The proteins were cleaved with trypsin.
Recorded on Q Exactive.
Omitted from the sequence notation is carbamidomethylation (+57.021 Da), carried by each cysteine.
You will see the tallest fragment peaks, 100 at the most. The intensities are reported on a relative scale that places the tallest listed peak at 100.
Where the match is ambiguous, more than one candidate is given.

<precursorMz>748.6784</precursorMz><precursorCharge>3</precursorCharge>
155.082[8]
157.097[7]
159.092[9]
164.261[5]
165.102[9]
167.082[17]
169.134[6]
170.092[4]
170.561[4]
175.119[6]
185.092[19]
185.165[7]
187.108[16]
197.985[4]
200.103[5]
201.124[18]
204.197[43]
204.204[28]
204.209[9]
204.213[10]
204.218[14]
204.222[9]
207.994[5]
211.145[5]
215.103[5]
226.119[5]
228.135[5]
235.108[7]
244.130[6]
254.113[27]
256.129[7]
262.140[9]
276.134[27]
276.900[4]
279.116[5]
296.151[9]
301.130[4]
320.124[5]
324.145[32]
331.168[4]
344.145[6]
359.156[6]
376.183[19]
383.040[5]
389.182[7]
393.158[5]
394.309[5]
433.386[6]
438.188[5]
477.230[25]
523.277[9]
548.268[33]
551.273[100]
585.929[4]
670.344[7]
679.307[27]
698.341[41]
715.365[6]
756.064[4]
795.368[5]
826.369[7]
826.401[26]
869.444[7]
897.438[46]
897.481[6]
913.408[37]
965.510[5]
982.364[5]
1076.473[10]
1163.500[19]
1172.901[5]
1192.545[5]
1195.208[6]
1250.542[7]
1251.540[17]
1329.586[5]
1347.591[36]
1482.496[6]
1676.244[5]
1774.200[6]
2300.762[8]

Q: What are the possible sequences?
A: HWGGIFQAPSSYSFMATNDK
Certainty: very high

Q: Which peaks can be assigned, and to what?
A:
mz,ion
262.140,y2
376.183,y3
477.230,y4
548.268,y5
679.307,y6
826.369,y7
913.408,y8
1076.473,y9
1163.500,y10
1250.542,y11
1347.591,y12
324.145,b2
438.188,b4
551.273,b5
698.341,b6
826.401,b7
897.438,b8
244.130,y2-H2O
359.156,y3-NH3
1329.586,y12-H2O
296.151,a2
523.277,a5
670.344,a6
869.444,a8
157.097,int PS-CO
167.082,int PS-H2O
185.092,int PS
200.103,int QA
228.135,int GGI
235.108,int SF
256.129,int APS
276.134,int FQ
279.116,int FM
301.130,int WGG
159.092,Imm-W

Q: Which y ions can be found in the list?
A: y2, y3, y4, y5, y6, y7, y8, y9, y10, y11 and y12.